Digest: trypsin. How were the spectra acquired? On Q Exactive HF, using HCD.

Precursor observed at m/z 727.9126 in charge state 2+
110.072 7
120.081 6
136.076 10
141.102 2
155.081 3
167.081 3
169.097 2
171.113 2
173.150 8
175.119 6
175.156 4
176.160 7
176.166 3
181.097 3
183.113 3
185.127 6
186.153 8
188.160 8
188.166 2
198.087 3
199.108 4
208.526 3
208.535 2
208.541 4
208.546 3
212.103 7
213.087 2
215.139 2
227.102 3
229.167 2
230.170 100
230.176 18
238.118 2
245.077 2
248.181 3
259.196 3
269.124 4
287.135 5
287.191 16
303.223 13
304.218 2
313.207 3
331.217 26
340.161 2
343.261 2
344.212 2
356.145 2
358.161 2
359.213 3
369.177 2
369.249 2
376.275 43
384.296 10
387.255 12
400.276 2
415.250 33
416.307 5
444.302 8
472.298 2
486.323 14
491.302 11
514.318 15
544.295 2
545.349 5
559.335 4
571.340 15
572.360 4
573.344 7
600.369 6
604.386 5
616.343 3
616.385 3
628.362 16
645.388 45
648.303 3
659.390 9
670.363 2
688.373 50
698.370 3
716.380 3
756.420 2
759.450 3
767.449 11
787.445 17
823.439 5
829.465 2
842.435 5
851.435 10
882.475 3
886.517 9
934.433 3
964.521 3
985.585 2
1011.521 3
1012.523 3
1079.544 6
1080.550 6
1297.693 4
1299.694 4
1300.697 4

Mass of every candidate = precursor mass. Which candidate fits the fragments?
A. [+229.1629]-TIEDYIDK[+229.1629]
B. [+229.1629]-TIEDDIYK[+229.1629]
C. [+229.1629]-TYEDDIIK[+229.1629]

[+229.1629]-TIEDYIDK[+229.1629], labeled A. b and y ions that find a matching peak: 13 for A, 9 for B and 3 for C.

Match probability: 99%
Fragment annotation: 376.275 -> y1; 491.302 -> y2; 604.386 -> y3; 767.449 -> y4; 882.475 -> y5; 1011.521 -> y6; 331.217 -> b1; 444.302 -> b2; 573.344 -> b3; 688.373 -> b4; 851.435 -> b5; 964.521 -> b6; 1079.544 -> b7; 670.363 -> b4-H2O; 303.223 -> a1; 416.307 -> a2; 545.349 -> a3; 823.439 -> a5; 358.161 -> int(IED); 136.076 -> imm. Y; 230.170 -> intact tag; 1012.523 -> y6+i; 1080.550 -> b7+i